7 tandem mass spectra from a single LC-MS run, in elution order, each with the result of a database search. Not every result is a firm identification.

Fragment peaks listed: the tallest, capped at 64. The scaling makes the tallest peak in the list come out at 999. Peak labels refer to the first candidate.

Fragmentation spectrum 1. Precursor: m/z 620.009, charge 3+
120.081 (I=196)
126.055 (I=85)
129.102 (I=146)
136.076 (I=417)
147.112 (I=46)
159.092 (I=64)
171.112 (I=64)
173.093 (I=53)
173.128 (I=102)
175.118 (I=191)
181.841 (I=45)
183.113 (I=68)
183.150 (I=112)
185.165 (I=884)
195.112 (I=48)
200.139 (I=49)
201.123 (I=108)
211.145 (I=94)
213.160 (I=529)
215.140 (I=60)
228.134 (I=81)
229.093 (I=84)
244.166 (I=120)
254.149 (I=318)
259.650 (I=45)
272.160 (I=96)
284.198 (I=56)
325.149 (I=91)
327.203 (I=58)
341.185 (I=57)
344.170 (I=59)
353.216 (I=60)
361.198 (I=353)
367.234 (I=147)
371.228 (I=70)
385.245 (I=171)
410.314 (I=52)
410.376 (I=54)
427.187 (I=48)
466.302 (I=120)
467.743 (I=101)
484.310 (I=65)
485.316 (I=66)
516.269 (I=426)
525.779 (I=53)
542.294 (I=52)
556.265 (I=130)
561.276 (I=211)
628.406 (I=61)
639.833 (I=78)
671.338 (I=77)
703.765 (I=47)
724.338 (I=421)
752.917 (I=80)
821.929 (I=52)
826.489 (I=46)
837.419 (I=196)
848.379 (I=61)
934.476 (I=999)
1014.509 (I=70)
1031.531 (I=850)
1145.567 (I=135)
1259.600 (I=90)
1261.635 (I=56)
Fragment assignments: imm. Y 136.076 | imm. W 159.092 | internal-VA 171.112 | internal-AT 173.093 | internal-TV-CO 173.128 | y1 175.118 | internal-TV-H2O 183.113 | internal-PL-CO 183.150 | a2 185.165 | internal-PP 195.112 | internal-LN-CO 200.139 | internal-TV 201.123 | internal-PL 211.145 | b2 213.160 | internal-LN 228.134 | internal-NN 229.093 | internal-VAT-H2O 254.149 | internal-VAT 272.160 | b3 284.198 | internal-VLN 327.203 | y2-NH3 344.170 | y2 361.198 | b4-H2O 367.234 | internal-VATV 371.228 | b4 385.245 | b5-H2O 466.302 | y7 2+ 467.743 | b5 484.310 | y8 2+ 516.269 | internal-PPLYA 542.294 | y4 561.276 | internal-PPLYAE 671.338 | y5 724.338 | y6 837.419 | y7 934.476 | y8-NH3 1014.509 | y8 1031.531 | y9 1145.567 | y10 1259.600
Call: IVATVLNNPPLYAEWR at M+2
Estimated probability: 99%
Next best: -
Bond coverage: 13 of 15

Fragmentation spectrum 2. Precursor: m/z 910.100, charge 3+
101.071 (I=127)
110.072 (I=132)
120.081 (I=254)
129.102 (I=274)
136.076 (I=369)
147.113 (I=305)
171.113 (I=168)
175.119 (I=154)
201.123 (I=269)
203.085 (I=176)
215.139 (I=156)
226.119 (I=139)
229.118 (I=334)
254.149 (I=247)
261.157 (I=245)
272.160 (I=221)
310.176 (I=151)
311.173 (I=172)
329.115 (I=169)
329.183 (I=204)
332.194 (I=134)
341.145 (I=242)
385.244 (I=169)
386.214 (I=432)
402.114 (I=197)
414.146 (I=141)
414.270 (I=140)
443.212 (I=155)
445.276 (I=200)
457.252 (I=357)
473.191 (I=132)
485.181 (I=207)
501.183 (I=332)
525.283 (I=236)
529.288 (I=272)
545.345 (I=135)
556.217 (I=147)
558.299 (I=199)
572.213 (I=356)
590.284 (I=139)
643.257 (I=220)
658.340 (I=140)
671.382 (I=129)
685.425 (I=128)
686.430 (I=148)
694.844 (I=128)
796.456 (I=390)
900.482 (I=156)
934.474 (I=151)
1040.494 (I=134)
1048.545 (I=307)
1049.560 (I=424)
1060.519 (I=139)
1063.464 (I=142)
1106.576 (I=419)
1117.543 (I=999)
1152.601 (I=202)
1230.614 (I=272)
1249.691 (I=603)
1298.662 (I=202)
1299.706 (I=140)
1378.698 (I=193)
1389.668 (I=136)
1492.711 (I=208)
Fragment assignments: imm. Q 101.071 | imm. F 120.081 | y1-H2O 129.102 | imm. Y 136.076 | y1 147.113 | b2 203.085 | y2 261.157 | y3 332.194 | y4 445.276 | y10 2+ 525.283 | y10 1049.560 | y11 1106.576
Call: MALTDFLSDEAGNQQGPGTSYVLANK at M+1
Estimated probability: 55%
Next best: MALTDFLSDEAGN[Deamidated]QQGPGTSYVLANK 25%; MALTDFLSDEAGNQ[Deamidated]QGPGTSYVLANK 5%; something unlisted 15%
A deamidated peptide is hard to tell from a heavier isotope of the unmodified one.

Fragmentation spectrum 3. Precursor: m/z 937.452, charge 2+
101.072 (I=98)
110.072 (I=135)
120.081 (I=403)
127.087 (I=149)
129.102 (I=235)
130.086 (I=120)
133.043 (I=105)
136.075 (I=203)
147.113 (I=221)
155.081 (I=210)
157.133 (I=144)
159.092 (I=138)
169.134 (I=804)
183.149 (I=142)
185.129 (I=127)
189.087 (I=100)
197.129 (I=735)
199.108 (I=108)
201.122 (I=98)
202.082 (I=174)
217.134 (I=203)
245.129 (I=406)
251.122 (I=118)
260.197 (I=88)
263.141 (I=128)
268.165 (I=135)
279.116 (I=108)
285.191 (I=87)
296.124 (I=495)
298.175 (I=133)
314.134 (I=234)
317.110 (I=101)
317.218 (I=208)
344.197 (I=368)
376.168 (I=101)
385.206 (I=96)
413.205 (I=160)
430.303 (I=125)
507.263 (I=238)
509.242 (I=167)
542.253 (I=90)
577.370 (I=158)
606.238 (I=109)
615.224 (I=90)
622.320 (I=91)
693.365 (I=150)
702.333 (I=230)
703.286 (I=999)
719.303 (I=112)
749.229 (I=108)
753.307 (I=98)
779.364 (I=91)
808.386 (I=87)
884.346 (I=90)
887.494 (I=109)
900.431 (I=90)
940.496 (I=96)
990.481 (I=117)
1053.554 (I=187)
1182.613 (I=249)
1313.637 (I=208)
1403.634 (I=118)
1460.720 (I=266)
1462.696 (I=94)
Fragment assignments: imm. F 120.081 | y1-H2O 129.102 | y1-NH3 130.086 | imm. Y 136.075 | y1 147.113 | a2 189.087 | b3-H2O 296.124 | internal-TPV 298.175 | b3 314.134 | y3 317.218 | internal-PVF 344.197 | a4 385.206 | b4 413.205 | y4 430.303 | internal-PTYF 509.242 | b5-H2O 542.253 | y5 577.370 | internal-PTYFI 622.320 | internal-PVFMED 719.303 | y9 1053.554 | y10 1182.613 | y11 1313.637 | y12 1460.720
Call: DTPVFMEDPTYFIAVK at M+1
Estimated probability: 90%
Next best: -
Bond coverage: 9 of 15

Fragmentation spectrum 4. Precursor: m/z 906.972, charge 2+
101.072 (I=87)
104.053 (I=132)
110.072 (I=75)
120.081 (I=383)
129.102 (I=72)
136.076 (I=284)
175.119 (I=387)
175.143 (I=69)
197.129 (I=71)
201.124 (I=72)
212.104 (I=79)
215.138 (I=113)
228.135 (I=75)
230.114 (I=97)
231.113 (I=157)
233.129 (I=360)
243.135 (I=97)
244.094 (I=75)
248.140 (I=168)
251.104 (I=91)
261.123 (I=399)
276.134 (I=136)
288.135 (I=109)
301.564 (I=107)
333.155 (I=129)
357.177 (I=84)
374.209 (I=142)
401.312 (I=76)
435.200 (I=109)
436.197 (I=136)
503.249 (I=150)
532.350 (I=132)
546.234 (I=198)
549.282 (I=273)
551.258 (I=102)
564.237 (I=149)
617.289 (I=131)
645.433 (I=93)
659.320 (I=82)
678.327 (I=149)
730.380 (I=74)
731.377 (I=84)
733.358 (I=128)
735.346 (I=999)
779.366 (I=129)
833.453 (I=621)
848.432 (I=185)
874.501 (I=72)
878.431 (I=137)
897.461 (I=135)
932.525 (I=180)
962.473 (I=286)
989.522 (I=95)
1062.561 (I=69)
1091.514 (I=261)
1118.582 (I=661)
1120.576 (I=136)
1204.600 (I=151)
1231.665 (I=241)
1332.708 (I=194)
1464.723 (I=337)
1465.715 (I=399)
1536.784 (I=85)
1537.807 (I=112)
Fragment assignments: a1 101.072 | imm. F 120.081 | y1 175.119 | a2 248.140 | b2 276.134 | b3 333.155 | b5-NH3 564.237 | b7-H2O 733.358 | y7 833.453 | parent-H2O 2+ 897.461 | y8 932.525 | y10 1118.582 | y11 1231.665 | y12 1332.708 | y14 1536.784
Call: QFGFTLGEVPISFVDR at M+1
Estimated probability: 99%
Next best: -
Bond coverage: 8 of 15

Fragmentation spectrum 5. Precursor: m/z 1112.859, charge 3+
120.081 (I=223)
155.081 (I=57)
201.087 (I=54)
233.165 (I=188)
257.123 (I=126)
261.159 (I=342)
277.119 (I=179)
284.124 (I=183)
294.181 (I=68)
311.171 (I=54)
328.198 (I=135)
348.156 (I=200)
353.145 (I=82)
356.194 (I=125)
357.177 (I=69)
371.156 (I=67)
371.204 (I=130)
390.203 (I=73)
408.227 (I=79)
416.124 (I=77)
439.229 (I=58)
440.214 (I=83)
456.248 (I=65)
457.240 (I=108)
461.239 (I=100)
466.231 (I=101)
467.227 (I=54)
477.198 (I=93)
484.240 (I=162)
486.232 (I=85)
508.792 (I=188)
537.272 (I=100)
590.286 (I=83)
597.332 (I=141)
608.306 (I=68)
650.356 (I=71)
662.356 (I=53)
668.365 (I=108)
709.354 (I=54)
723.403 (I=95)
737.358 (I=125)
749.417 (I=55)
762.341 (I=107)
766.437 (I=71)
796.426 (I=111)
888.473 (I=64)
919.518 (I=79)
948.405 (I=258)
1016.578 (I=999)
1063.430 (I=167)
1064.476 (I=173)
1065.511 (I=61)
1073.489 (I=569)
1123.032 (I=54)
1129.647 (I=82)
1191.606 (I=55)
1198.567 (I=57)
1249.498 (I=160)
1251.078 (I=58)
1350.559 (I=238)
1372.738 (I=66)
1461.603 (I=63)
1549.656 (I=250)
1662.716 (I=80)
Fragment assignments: imm. F 120.081 | internal-PG 155.081 | internal-EA 201.087 | a2 233.165 | internal-GAAG 257.123 | b2 261.159 | internal-FE 277.119 | internal-GVPG 311.171 | internal-FEA 348.156 | internal-AEVG 357.177 | y3 371.204 | internal-LFE 390.203 | b3 408.227 | internal-LFEA 461.239 | internal-FEAE 477.198 | y4 486.232 | b4 537.272 | b5 608.306 | a6 709.354 | b6 737.358 | y6 762.341 | y8 948.405 | y9 1063.430 | y19-H2O 2+ 1064.476 | y19 2+ 1073.489 | y20 2+ 1123.032 | b12 1191.606 | y10 1249.498 | y24 2+ 1251.078 | y11 1350.559 | y12-NH3 1461.603 | y13 1549.656
Call: FLFEAEVGAAGVPGE[Methyl]SLVAQTWDGEFEDHSK
Estimated probability: 75%
Next best: something unlisted 25%

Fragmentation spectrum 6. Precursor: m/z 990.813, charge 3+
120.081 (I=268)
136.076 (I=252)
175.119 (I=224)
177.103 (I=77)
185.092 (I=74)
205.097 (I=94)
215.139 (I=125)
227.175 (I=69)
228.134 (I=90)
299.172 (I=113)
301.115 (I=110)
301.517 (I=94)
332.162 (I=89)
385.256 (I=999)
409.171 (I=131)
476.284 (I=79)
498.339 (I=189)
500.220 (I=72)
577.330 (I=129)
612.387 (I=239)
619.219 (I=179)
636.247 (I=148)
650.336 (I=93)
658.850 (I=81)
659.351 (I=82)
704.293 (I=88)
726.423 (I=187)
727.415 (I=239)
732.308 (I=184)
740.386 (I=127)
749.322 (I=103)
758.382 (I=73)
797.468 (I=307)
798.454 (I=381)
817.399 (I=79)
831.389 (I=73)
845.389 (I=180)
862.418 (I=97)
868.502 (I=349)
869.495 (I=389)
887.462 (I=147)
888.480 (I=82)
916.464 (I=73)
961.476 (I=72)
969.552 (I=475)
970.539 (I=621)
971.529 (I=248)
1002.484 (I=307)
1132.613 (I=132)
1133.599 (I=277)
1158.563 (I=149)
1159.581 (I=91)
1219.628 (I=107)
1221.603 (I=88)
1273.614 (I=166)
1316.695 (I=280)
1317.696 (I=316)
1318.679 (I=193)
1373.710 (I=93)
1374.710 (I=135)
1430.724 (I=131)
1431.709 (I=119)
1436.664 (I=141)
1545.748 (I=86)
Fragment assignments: imm. F 120.081 | imm. Y 136.076 | y1 175.119 | a2 177.103 | internal-PS 185.092 | b2 205.097 | internal-LL 227.175 | internal-NL 228.134 | internal-NAL 299.172 | internal-DNA 301.115 | y3 385.256 | y4 498.339 | y5 612.387 | b6-NH3 619.219 | b6 636.247 | y12-NH3 2+ 650.336 | y12 2+ 658.850 | y12 2+ isotope 659.351 | y6 726.423 | b7-NH3 732.308 | b7 749.322 | y7 797.468 | b8-NH3 845.389 | b8 862.418 | y8 868.502 | b9 961.476 | y9 969.552 | y10 1132.613 | y22-NH3 2+ 1159.581 | y11 1219.628 | y12 1316.695 | y12 isotope 1317.696 | y13 1373.710 | y13 isotope 1374.710 | y14 1430.724 | y15 1545.748
Call: GFMDNALLVFTTDN[Deamidated]GGPSYTAANNLPLR
Estimated probability: 90%
Next best: -
Bond coverage: 19 of 27

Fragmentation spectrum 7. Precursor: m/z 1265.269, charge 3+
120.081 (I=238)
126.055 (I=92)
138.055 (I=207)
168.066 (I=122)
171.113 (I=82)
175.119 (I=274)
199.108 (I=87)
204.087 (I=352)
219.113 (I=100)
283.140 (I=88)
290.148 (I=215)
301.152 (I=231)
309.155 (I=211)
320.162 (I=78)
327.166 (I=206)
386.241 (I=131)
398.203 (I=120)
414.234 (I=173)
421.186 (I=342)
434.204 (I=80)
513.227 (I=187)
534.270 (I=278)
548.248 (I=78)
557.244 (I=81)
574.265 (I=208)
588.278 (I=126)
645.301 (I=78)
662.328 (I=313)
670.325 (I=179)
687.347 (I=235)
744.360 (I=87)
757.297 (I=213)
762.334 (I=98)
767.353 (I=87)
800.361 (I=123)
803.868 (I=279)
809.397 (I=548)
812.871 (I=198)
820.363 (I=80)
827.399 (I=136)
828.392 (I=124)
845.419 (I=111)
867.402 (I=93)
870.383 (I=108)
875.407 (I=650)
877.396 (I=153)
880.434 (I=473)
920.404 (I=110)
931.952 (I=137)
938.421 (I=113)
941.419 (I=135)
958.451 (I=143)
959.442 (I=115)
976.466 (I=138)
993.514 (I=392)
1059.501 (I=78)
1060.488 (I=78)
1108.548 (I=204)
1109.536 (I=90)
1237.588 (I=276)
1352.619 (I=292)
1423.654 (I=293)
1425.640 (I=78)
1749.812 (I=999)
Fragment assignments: imm. F 120.081 | internal-LG 171.113 | y1 175.119 | internal-PT 199.108 | internal-FA 219.113 | b3-H2O 283.140 | y2 290.148 | b3 301.152 | internal-PTQ-H2O 309.155 | internal-TFA 320.162 | internal-PTQ 327.166 | a4 386.241 | internal-PTQA 398.203 | b4 414.234 | y3 421.186 | internal-TFGQ 434.204 | internal-PTQAD 513.227 | y4 534.270 | b5-NH3 557.244 | b5 574.265 | y5-NH3 645.301 | y5 662.328 | b6-NH3 670.325 | b6 687.347 | y13-H2O 2+ 767.353 | y6 809.397 | b8-H2O 827.399 | b8-NH3 828.392 | b8 845.419 | y15 2+ 875.407 | y7 880.434 | y16 2+ 931.952 | y8 993.514 | y9 1108.548 | y10 1237.588 | y11 1352.619 | y12 1423.654 | b13 1425.640 | y15 1749.812
Call: VSNIC[Carbamidomethyl]LGTM[Oxidation]TFGQNTFAAIPTQADEDIAFQIMDR at M+2
Estimated probability: 95%
Next best: -
Bond coverage: 20 of 33

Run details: Sample: Dreissena rostriformis bugensis. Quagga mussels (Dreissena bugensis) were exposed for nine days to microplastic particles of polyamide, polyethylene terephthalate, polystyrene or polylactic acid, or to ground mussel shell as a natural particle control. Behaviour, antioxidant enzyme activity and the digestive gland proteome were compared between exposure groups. The sample: material: digestive gland. Digested with trypsin. The spectra were recorded on Q Exactive HF-X.